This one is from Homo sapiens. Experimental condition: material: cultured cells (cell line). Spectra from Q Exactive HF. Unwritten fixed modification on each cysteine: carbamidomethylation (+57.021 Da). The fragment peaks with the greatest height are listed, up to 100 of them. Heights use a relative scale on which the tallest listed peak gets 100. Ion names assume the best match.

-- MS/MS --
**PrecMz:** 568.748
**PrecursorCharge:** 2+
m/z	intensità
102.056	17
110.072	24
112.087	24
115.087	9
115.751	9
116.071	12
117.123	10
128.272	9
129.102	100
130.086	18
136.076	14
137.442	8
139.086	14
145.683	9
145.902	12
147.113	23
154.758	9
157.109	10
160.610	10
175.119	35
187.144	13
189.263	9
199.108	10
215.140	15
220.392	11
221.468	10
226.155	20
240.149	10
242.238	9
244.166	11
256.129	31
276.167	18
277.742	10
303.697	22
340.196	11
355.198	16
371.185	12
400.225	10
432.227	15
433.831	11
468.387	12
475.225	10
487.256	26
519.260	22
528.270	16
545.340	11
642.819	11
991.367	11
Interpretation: no reliable match
Neutral mass: 1135.481 Da